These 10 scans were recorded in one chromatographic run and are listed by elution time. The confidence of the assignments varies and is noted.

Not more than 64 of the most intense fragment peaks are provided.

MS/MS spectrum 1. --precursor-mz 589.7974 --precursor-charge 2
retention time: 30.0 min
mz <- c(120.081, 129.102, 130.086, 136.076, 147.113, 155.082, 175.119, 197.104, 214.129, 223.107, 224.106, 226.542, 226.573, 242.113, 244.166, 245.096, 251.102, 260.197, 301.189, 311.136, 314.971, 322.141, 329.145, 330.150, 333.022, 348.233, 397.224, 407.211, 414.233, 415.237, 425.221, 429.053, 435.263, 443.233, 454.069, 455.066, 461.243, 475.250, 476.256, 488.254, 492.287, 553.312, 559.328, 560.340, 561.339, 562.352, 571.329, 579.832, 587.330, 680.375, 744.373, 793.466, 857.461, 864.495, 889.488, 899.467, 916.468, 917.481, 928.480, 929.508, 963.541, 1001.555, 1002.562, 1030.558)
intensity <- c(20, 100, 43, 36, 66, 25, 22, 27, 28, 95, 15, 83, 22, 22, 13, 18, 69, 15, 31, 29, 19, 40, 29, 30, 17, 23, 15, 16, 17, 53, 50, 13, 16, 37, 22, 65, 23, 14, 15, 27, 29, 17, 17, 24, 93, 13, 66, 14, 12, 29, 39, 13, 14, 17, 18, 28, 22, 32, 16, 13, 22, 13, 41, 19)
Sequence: SYALGAQPM(ox)PK, 0.95
Calculated mass: 1177.5801 Da
Peak annotations: {"y(1)-H2O": 129.10, "y(1)-NH3": 130.09, "imm. Y": 136.08, "y(1)": 147.11, "a(2)": 223.11, "y(2)": 244.17, "b(2)": 251.10, "b(3)": 322.14, "y(4)": 488.25, "y(7)-CH4SO": 680.38, "y(7)": 744.37, "y(8)": 857.46, "y(9)-CH4SO": 864.50, "y(9)": 928.48}

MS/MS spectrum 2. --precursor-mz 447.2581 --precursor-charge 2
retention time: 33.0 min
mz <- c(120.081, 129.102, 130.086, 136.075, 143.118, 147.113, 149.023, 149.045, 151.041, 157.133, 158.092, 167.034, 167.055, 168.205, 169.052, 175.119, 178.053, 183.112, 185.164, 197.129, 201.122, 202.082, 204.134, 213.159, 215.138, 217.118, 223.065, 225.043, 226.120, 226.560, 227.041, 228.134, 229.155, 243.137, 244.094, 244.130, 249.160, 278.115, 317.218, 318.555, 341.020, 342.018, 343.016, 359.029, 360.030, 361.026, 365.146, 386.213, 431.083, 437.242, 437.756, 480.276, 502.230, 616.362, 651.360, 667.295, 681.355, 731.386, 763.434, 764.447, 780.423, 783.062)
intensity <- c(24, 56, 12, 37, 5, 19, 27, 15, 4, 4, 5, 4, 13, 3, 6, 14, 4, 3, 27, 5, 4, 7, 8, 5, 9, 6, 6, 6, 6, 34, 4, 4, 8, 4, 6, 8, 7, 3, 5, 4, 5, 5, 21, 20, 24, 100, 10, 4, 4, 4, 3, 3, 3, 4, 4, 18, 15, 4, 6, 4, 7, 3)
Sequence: LVSNYIGK, 0.90
Calculated mass: 892.5018 Da
Peak annotations: {"y(1)-H2O": 129.10, "y(1)-NH3": 130.09, "imm. Y": 136.08, "y(1)": 147.11, "a(2)": 185.16, "y(2)": 204.13, "b(2)": 213.16, "y(3)": 317.22, "y(4)": 480.28, "y(6)": 681.36, "y(7)": 780.42}

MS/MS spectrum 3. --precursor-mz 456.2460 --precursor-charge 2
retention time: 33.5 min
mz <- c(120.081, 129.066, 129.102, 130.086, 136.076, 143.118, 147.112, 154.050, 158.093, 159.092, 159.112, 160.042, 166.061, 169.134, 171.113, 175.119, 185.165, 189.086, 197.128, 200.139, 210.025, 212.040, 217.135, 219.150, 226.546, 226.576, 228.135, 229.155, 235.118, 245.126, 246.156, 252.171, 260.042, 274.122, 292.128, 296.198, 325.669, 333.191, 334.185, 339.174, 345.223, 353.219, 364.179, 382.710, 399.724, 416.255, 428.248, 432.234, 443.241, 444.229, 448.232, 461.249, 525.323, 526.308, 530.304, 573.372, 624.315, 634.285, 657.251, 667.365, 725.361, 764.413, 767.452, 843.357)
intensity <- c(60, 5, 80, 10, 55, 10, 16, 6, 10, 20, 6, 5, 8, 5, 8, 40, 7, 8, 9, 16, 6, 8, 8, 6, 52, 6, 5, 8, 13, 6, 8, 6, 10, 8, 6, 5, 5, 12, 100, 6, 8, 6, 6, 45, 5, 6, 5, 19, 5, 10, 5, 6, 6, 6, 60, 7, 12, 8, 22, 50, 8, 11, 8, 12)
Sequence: FPHNQLR, 0.95
Calculated mass: 910.4773 Da
Peak annotations: {"imm. F": 120.08, "y(1)-NH3": 158.09, "y(1)": 175.12, "a(2)": 217.14, "int PH": 235.12, "b(2)": 245.13, "y(5)-NH3^2+": 325.67, "y(5)^2+": 334.19, "b(3)-H2O": 364.18, "y(6)^2+": 382.71, "y(3)": 416.26, "y(4)": 530.30, "y(5)": 667.37, "y(6)": 764.41}

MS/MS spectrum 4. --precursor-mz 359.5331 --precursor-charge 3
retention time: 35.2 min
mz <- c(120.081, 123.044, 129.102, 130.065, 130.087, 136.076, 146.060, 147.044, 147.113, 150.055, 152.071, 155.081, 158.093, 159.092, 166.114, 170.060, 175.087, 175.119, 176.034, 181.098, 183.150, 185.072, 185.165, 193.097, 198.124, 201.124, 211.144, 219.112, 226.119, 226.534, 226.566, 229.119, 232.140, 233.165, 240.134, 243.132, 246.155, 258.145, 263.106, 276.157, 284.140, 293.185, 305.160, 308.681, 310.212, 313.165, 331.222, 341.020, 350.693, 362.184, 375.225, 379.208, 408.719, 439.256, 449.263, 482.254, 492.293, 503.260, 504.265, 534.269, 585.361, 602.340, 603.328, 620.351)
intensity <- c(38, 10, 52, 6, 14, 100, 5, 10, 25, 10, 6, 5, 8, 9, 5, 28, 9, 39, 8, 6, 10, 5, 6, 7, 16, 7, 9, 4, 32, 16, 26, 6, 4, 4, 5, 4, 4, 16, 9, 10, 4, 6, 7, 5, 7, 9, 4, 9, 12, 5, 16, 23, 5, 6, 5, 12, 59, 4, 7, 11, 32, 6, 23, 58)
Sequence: IFAELGDRR, 0.80
Peak annotations: {"imm. F": 120.08, "y(1)-NH3": 158.09, "y(2)^2+": 166.11, "y(1)": 175.12, "a(2)": 233.17, "y(4)-H2O^2+": 243.13, "y(5)^2+": 308.68, "y(2)": 331.22, "y(7)^2+": 408.72, "y(8)^2+": 482.25}

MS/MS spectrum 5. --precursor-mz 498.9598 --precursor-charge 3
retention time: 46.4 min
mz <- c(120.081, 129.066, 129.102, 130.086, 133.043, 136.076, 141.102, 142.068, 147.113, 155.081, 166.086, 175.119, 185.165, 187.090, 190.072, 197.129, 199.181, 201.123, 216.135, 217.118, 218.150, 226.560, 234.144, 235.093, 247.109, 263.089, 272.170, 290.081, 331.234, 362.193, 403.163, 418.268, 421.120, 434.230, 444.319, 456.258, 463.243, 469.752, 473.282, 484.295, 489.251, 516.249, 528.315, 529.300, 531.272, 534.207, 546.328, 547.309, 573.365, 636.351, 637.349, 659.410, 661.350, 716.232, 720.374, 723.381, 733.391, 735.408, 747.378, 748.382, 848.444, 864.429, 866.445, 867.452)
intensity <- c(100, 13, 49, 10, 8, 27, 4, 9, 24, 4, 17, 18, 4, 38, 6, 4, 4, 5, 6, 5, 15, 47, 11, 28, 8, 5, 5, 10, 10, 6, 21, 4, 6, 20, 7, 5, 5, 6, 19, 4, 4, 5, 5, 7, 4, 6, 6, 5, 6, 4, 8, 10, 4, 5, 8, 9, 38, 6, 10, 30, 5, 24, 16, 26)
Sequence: TNKHLEILQALSK, 0.90
Calculated mass: 1493.8566 Da
Peak annotations: {"y(1)-H2O": 129.10, "y(1)-NH3": 130.09, "y(1)": 147.11, "y(4)-NH3^2+": 201.12, "y(2)-H2O": 216.14, "y(2)-NH3": 217.12, "y(2)": 234.14, "b(6)^2+": 362.19, "y(4)": 418.27, "b(4)-H2O": 463.24, "y(5)-H2O": 528.32, "y(5)-NH3": 529.30, "y(5)": 546.33, "y(6)": 659.41, "b(6)": 723.38}

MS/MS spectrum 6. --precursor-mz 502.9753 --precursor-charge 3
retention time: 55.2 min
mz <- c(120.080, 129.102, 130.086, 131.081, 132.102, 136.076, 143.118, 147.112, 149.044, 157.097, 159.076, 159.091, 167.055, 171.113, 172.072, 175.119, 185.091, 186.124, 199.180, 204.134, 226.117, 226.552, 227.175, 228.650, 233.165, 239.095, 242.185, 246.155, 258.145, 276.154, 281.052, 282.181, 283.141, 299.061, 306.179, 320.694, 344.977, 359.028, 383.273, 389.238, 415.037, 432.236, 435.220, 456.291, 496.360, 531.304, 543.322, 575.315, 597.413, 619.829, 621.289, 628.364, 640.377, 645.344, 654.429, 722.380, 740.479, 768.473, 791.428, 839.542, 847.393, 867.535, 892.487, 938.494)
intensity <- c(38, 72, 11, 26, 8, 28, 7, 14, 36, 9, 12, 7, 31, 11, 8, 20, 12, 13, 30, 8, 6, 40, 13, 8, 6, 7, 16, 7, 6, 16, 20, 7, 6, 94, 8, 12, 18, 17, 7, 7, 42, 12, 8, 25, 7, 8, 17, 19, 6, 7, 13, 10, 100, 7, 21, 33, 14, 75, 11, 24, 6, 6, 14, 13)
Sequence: RIILTGNVPSPIAR, 0.99
Calculated mass: 1505.9042 Da
Peak annotations: {"y(1)": 175.12, "y(4)^2+": 228.65, "y(2)": 246.16, "int PIA": 282.18, "y(6)^2+": 320.69, "b(3)": 383.27, "y(4)": 456.29, "b(4)": 496.36, "y(5)": 543.32, "b(5)": 597.41, "y(6)": 640.38, "b(6)": 654.43, "a(7)": 740.48, "b(7)": 768.47, "a(8)": 839.54, "b(8)": 867.54, "y(9)-H2O": 892.49}

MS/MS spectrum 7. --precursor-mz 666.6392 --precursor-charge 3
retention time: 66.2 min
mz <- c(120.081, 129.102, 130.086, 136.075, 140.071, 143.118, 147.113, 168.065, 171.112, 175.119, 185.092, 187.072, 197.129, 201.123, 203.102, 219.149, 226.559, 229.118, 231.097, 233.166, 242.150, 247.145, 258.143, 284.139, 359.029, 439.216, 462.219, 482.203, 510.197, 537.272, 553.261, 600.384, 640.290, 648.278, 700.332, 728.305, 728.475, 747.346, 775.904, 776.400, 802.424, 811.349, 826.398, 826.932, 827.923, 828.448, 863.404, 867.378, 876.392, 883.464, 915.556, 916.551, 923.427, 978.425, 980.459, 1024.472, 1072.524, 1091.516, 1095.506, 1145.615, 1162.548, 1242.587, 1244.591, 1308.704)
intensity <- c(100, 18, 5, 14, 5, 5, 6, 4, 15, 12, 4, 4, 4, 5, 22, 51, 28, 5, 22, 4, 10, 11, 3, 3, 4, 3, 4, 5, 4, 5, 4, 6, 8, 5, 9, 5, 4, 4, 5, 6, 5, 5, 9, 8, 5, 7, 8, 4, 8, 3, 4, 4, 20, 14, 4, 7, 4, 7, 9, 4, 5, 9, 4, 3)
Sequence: FVEDQHFATPWSNYEK, 0.99
Calculated mass: 1996.8955 Da
Peak annotations: {"imm. F": 120.08, "y(1)-H2O": 129.10, "y(1)-NH3": 130.09, "imm. Y": 136.08, "y(1)": 147.11, "int VE-CO": 201.12, "a(2)": 219.15, "int VE": 229.12, "b(2)": 247.15, "y(2)-H2O": 258.14, "int PW": 284.14, "y(3)": 439.22, "y(7)^2+": 462.22, "int EDQH": 510.20, "y(4)": 553.26, "y(5)": 640.29, "int PWSNY": 648.28, "y(14)-H2O^2+": 867.38, "y(14)^2+": 876.39, "y(7)": 923.43, "y(8)": 1024.47, "y(9)": 1095.51, "y(10)": 1242.59}

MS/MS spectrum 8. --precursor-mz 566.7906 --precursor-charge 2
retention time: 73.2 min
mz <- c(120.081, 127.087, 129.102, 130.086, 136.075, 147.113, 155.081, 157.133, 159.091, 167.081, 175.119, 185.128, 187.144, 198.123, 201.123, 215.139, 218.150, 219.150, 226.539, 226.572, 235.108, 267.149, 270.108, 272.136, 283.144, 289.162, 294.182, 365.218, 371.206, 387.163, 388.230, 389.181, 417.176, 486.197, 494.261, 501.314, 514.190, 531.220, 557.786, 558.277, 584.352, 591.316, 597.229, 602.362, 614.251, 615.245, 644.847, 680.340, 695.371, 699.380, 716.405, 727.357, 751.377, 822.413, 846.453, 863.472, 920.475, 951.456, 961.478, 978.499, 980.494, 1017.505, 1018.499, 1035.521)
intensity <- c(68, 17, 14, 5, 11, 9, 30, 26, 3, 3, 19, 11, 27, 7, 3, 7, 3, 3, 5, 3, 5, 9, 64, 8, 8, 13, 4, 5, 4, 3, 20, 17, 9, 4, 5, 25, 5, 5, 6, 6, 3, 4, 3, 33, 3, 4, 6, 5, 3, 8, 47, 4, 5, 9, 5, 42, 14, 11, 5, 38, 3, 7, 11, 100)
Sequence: PGDFNTLVNR, 0.99
Calculated mass: 1131.5673 Da
Peak annotations: {"imm. F": 120.08, "a(2)": 127.09, "b(2)": 155.08, "y(1)": 175.12, "int TL-CO": 187.14, "int TL": 215.14, "b(3)": 270.11, "y(2)-NH3": 272.14, "y(2)": 289.16, "y(3)-NH3": 371.21, "y(3)": 388.23, "a(4)": 389.18, "b(4)": 417.18, "y(4)": 501.31, "b(5)-NH3": 514.19, "b(5)": 531.22, "parent-H2O^2+": 557.79, "parent-NH3^2+": 558.28, "y(5)-H2O": 584.35, "y(5)": 602.36, "b(6)-H2O": 614.25, "b(6)-NH3": 615.25, "y(6)-NH3": 699.38, "y(6)": 716.41, "y(7)-NH3": 846.45, "y(7)": 863.47, "y(8)-NH3": 961.48, "y(8)": 978.50, "y(9)-H2O": 1017.51, "y(9)-NH3": 1018.50, "y(9)": 1035.52}

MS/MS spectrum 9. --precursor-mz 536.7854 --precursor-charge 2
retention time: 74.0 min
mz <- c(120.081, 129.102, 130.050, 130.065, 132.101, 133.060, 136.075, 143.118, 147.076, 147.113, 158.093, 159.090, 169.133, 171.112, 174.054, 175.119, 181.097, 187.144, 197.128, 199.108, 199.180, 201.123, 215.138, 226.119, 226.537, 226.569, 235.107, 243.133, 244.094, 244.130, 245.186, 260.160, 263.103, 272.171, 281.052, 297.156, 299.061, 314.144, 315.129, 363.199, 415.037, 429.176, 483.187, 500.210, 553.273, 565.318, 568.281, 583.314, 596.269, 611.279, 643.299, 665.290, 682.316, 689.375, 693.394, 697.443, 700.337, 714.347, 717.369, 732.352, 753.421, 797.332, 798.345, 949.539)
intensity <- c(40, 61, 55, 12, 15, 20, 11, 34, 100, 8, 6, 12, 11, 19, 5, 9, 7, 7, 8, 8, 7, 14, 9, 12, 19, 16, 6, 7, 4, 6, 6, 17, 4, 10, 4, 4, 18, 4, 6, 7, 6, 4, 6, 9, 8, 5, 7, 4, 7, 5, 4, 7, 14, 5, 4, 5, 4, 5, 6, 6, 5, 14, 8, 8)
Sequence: NAQDAISLIQ, 0.99
Calculated mass: 1071.5560 Da
Peak annotations: {"y(1)-NH3": 130.05, "y(1)": 147.08, "a(2)": 158.09, "y(2)-NH3": 243.13, "y(2)": 260.16, "b(3)": 314.14, "int AQD": 315.13, "b(4)": 429.18, "b(5)-NH3": 483.19, "b(5)": 500.21, "b(6)-NH3": 596.27, "b(7)-H2O": 682.32}

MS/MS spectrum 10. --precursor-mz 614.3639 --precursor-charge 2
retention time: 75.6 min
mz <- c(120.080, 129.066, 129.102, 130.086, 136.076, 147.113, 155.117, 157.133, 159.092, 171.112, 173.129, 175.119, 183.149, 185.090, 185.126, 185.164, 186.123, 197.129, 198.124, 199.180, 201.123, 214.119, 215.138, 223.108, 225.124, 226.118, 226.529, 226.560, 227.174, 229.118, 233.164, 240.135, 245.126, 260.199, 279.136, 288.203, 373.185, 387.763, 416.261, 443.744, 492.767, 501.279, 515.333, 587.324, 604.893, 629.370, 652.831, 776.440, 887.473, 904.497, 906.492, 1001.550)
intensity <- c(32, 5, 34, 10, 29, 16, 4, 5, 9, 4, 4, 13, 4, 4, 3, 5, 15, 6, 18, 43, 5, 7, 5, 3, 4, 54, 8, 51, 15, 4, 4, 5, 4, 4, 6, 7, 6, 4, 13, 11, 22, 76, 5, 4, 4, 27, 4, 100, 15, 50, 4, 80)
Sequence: LLPQFNVQLR, 0.99
Calculated mass: 1226.7135 Da
Peak annotations: {"imm. F": 120.08, "y(1)": 175.12, "int NV-CO": 186.12, "int PQ-CO": 198.12, "a(2)": 199.18, "int NV": 214.12, "int PQ": 226.12, "b(2)": 227.17, "y(2)": 288.20, "int PQF": 373.19, "y(3)": 416.26, "y(8)-NH3^2+": 492.77, "y(8)^2+": 501.28, "y(4)": 515.33, "y(5)": 629.37, "y(6)": 776.44, "y(7)-NH3": 887.47, "y(7)": 904.50, "y(8)": 1001.55}

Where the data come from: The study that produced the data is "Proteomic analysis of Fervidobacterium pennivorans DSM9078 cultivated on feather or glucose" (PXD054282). The sample was prepared from Fervidobacterium pennivorans DSM 9078. Proteins were extracted by bead-beating, briefly run into SDS-PAGE as a single band, alkylated and digested with trypsin. Peptides were analysed on an Orbitrap Exploris 480 in data-dependent mode and quantified by spectral counting. Sample conditions: strain: DSM 9078; genome: CP003260. The proteins were cleaved with trypsin. Spectrometer: Orbitrap Exploris 480.